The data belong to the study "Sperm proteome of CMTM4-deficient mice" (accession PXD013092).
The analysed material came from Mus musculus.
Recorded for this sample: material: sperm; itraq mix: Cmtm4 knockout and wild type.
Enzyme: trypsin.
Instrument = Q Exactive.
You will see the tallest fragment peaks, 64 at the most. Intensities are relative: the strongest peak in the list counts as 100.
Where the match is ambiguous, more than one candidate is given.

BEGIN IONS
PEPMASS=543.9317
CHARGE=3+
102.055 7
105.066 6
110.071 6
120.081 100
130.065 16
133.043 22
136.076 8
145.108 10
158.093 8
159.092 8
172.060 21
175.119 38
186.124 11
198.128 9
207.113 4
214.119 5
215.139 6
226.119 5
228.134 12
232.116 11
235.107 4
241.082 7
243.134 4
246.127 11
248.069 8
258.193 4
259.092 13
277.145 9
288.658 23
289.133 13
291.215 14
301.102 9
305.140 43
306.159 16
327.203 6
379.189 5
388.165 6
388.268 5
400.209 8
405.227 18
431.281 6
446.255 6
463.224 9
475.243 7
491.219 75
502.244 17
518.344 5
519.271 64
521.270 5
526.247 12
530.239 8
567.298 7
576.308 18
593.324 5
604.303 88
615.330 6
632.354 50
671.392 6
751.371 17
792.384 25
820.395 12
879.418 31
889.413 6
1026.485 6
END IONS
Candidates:
* (itraq4)-C(cam)WIFSC(cam)LNVMR: 99%
PTMs: an iTRAQ 4-plex tag on the N-terminus, carbamidomethylation on C1 and carbamidomethylation on C6
Formula: C69[13C]3H112N19[15N]O17S3
Calculated monoisotopic mass: 1628.7747 Da
Cleavages seen: 10 of 10
Source protein: Bleomycin hydrolase (Blmh, Q8R016)
Species: Mus musculus
Measured neutral mass: 1628.773 Da
Stretches of unproven order: none
Assignments: y1 +R at 175.12; y2 +M at 306.16; y3 +V at 405.23; y4 +N at 519.27; y5 +L at 632.35; y6 +C(cam) at 792.38; y7 +S at 879.42; y8 +F at 1026.49; b1 +(itraq4)-C(cam) at 305.14; b2 +W at 491.22; b3 +I at 604.30; b4 +F at 751.37; y1-NH3 at 158.09; y2-NH3 at 289.13; y4-NH3 at 502.24; y5-NH3 at 615.33; b5-H2O at 820.40; a1 at 277.15; a2 at 463.22; a3 at 576.31; NV-CO internal at 186.12; FS-CO internal at 207.11; NV internal at 214.12; LN internal at 228.13; FS internal at 235.11; SC(cam) internal at 248.07; LNV internal at 327.20; C(cam)LN internal at 388.17; imm. F at 120.08; imm. C(cam) at 133.04; imm. W at 159.09; cleaved tag at 145.11